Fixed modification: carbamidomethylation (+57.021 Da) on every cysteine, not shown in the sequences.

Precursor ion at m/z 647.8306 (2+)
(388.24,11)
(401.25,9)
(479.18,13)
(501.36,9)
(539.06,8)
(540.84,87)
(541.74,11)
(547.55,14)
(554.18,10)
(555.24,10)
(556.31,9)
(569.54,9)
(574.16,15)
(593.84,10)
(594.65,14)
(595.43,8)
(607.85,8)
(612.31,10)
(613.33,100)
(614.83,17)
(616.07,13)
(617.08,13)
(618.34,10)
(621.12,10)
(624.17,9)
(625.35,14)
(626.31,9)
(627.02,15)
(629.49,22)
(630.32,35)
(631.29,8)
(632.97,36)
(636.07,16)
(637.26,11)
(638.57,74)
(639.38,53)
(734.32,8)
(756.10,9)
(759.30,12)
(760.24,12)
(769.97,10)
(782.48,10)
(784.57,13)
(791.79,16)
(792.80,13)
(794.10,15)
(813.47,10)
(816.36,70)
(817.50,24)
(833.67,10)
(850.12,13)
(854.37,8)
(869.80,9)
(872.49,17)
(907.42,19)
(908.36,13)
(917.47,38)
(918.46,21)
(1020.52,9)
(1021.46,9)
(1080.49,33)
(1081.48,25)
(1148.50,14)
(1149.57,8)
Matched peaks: 388.24 y3 +LQK; 501.36 y4 +I; 630.32 y5 +E; 759.30 y6 +E; 816.36 y7 +G; 917.47 y8 +T; 1080.49 y9 +Y; 540.84 y9++; 479.18 b4; 907.42 b8; 1020.52 b9 +L; 1148.50 b10 +Q; 612.31 y5-H2O; 613.33 y5-NH3; 638.57 precursor-H2O++; 631.29 y5 13C; 817.50 y7 13C; 908.36 b8 13C; 918.46 y8 13C; 1081.48 y9 13C; 1149.57 b10 13C
Proposed peptides:
1. N[+0.9840]VYTGEEILQK - high
Modifications: deamidation on N1 | Chemical formula: C57H91N13O21 | Mass error: +1.1 ppm | Explained intensity: 53% | Bond coverage: 9 of 10 | Protein: Vascular endothelial growth factor receptor 1 (FLT1, P17948)

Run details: Sample: Homo sapiens. Peptides were produced with trypsin as the protease. Which instrument and fragmentation? Orbitrap Fusion and CID. Fragment m/z values are accurate only to about 0.5.